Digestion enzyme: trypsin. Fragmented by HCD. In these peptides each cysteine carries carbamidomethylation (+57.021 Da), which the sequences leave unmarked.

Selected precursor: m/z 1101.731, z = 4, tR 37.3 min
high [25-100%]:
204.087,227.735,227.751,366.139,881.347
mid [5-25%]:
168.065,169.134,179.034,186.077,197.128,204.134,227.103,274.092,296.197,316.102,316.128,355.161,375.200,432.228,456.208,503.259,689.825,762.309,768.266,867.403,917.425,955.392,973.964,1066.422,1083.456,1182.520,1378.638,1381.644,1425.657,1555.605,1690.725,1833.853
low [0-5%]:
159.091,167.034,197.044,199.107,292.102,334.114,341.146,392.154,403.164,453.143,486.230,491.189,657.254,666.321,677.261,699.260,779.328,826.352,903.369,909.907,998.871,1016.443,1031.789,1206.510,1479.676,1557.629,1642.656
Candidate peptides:
1) WEYCEIPSCGSSVSPDQSDSSVLPEQTPVVQECYQGNGK, probability 90%
Molecular formula: C185H279N49O70S3
Theoretical neutral mass: 4402.8940 Da
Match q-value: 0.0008
Measured neutral mass: 4402.895 Da
Peak assignments: 159.091 is imm. W; 204.134 is y2; 296.197 is int. PVV; 316.128 is b2; 341.146 is int. PDQ; 355.161 is int. PEQ; 375.200 is y4; 403.164 is int. CEI; 453.143 is int. EYC; 456.208 is int. PEQT; 486.230 is y5-NH3; 503.259 is y5; 666.321 is y6; 689.825 is y12^2+; 768.266 is b5; 826.352 is y7; 881.347 is b6; 917.425 is y16^2+; 955.392 is y8; 973.964 is y17^2+; 1066.422 is y9-NH3; 1083.456 is y9; 1182.520 is y10; 1378.638 is y12; 1381.644 is y25^2+; 1479.676 is y13; 1555.605 is b13; 1642.656 is b14; 1833.853 is y16